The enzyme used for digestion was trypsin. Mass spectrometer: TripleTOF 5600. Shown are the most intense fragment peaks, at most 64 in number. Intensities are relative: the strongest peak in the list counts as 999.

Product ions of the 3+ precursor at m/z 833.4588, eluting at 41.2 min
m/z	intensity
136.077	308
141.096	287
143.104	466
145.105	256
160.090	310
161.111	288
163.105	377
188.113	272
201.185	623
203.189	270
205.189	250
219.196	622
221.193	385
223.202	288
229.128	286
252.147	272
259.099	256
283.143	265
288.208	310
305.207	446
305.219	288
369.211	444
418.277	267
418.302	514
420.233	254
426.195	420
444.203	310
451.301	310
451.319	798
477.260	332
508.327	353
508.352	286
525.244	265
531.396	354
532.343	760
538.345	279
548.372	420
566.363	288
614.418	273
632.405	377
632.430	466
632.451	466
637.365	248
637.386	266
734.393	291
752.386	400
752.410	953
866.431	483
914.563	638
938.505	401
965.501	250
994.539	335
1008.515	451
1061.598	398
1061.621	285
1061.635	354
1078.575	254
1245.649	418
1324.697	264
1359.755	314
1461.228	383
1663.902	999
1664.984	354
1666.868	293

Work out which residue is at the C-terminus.
Lysine, written K.

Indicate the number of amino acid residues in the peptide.
It contains 18 residues.

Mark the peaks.
451.319 -> y1 +K(+304.21) | 637.386 -> y3 +EG | 752.410 -> y4 +N(+0.98) | 994.539 -> y6 +EI | 1324.697 -> y10 | 418.302 -> b1 +(+304.21)-I | 632.430 -> b3 +LT | 914.563 -> b6 +PQG | 1061.635 -> b7 +F | 734.393 -> y4-H2O | 614.418 -> b3-H2O | 283.143 -> int(PQG)

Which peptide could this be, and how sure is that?
(+304.21)-ILTPQGFISGSVEIN(+0.98)EGK(+304.21), probability 98%

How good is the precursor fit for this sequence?
Referenced to the computed m/z of 833.4703, the error is -13.7 ppm.

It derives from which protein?
allantoinase (Ahy_A10g051072, A0A445BBF5), residues 63 to 80 (other genes whose proteins hold it: 1).

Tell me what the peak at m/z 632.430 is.
m/z 632.430 is b3: the first 3 residues (ILT), charge 1+.

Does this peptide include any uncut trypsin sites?
It has none.